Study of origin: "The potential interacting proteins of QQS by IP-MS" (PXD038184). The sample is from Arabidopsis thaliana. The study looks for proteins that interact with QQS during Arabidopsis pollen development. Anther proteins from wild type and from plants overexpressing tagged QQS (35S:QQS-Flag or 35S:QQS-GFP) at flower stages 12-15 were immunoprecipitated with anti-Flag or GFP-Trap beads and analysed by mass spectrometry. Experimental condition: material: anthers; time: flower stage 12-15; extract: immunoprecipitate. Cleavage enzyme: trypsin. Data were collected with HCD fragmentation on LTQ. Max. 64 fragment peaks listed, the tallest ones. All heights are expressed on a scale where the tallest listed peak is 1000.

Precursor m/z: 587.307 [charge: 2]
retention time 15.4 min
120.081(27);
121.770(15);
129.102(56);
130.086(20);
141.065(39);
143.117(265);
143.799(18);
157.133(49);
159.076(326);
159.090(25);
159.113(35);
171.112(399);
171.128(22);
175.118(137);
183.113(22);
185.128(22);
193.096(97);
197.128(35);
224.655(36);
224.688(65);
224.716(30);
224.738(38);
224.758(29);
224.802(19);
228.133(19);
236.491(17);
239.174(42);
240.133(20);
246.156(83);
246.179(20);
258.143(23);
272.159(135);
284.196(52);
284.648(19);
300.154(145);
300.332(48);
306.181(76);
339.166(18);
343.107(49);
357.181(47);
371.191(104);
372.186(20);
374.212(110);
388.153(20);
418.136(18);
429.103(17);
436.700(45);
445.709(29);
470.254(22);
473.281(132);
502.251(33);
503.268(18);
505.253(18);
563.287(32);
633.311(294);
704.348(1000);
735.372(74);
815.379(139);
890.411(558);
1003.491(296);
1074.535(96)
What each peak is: {"175.118": "y1 +R", "246.156": "y2 +A", "374.212": "y3 +Q", "473.281": "y4 +V", "633.311": "y5 +C(cam)", "704.348": "y6 +A", "890.411": "y7 +E(cam)", "445.709": "y7++", "1003.491": "y8 +L", "502.251": "y8++", "1074.535": "y9 +A", "171.112": "b2 +VA", "284.196": "b3 +L", "436.700": "y7-H2O++", "143.117": "a2", "157.133": "internal-AL-CO", "185.128": "internal-AL", "228.133": "internal-VQ", "272.159": "internal-LE(cam)-CO", "300.154": "internal-LE(cam)", "371.191": "internal-ALE(cam)", "418.136": "internal-E(cam)AC(cam)"}
Match: VALE(cam)AC(cam)VQAR
Confidence in the match: 90%
Also possible: n/a
Chemical formula: C48H84N16O16S
Theoretical neutral mass: 1172.5972 Da
Intensity explained: 70%
Protein: Ribulose bisphosphate carboxylase large chain (rbcL, O03042)
Observed mass: 1172.599 Da
Order not shown by the fragments: none